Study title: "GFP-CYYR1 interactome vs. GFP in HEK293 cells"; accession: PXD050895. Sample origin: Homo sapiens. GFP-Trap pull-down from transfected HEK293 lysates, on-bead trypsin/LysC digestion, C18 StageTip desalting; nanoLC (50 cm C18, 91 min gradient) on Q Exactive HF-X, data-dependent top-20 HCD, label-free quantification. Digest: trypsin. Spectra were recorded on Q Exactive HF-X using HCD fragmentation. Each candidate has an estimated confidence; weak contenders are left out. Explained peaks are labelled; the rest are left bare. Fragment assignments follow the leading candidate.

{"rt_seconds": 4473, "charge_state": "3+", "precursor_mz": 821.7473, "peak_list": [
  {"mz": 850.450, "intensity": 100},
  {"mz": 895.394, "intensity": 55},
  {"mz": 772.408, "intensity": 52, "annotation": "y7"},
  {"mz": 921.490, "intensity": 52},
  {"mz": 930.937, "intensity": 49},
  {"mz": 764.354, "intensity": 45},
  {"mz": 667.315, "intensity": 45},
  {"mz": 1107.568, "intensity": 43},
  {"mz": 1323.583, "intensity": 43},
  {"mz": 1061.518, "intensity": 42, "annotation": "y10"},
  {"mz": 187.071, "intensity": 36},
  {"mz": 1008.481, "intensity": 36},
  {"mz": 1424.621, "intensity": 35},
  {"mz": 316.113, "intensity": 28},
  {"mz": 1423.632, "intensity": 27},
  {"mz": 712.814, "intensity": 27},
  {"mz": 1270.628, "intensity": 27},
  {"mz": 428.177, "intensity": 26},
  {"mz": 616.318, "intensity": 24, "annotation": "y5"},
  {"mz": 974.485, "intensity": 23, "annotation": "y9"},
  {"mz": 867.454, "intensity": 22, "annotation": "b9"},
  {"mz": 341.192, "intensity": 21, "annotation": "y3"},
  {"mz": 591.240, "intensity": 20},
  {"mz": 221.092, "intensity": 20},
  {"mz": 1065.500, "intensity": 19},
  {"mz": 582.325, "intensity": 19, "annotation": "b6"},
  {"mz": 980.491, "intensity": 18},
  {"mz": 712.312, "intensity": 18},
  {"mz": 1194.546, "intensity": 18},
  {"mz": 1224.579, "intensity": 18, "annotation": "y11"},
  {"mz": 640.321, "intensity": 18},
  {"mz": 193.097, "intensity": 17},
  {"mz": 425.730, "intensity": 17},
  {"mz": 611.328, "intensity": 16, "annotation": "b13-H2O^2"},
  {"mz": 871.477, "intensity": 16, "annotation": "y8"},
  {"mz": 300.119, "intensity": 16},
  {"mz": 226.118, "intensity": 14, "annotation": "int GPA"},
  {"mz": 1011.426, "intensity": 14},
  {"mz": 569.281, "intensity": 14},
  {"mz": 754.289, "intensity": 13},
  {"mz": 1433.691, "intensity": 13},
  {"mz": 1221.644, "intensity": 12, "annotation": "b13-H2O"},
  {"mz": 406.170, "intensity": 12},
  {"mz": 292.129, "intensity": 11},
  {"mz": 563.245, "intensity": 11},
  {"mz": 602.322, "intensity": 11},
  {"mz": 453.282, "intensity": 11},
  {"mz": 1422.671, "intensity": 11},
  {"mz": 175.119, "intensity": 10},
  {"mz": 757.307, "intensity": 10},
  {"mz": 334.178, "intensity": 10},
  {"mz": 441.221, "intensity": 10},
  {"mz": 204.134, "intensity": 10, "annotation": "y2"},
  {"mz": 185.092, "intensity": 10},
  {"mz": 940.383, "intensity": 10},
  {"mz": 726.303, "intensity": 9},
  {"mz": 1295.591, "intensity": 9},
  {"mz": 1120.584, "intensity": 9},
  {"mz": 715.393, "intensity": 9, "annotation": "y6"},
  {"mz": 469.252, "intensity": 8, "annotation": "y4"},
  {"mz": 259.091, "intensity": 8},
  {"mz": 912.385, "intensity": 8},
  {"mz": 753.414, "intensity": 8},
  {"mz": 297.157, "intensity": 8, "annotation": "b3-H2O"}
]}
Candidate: [Acetyl]-SKGPAVGIDLGTTYSCVGVFQHGK
Chance of being right: 99%
Modifications: acetylation on the N-terminus; Formula: C109H171N29O34S; Mass error: -2.6 ppm; Share of listed intensity explained: 22%; Neutral mass: 2462.220 Da; Stretches of unproven order: S1-V6, G7-D9, L10-T13, G23-K24